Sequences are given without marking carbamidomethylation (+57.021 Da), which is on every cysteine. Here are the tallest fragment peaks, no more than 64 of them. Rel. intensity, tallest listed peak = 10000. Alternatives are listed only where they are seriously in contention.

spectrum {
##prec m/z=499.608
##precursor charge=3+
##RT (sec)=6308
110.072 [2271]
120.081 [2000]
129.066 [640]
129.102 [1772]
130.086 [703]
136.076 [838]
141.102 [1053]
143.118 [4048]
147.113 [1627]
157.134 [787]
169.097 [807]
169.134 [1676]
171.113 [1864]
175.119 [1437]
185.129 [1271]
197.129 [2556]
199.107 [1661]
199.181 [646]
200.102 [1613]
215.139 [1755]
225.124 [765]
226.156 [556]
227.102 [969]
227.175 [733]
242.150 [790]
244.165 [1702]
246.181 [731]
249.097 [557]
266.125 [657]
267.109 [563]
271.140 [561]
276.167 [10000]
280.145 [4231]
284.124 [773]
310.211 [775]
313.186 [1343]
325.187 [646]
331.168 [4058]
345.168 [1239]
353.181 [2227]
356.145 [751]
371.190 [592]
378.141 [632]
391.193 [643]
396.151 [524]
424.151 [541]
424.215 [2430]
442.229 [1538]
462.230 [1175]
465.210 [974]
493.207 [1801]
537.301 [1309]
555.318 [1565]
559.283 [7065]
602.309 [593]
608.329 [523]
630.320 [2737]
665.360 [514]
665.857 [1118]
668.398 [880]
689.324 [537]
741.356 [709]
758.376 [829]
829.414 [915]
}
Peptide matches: {"ELQALLAQAPADTR": 0.99}
Mods: none
Molecular formula: C64H109N19O22
Bond coverage: 11 of 13
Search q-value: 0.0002
Matched peaks: y1 175.119, y2 276.167, y3 391.193, y4 462.230, y5 559.283, y5++ 280.145, y6 630.320, y7 758.376, y8 829.414, b3 371.190, b4 442.229, b5 555.318, b6 668.398, y5-H2O++ 271.140, y7-NH3 741.356, b2-H2O 225.124, b3-H2O 353.181, b4-H2O 424.215, b5-H2O 537.301, a2 215.139, internal AP-CO 141.102, internal AL-CO 157.134, internal AP 169.097, internal AL 185.129, internal LL-CO 199.181, internal QA 200.102, internal LL 227.175, internal LQ 242.150, internal PAD 284.124, internal LQA 313.186

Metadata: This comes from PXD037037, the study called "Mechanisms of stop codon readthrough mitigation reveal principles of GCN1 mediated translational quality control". Species in the dataset: Caenorhabditis elegans and Homo sapiens. The peptides come from proteins digested with trypsin. Recorded with HCD fragmentation (instrument: Q Exactive HF).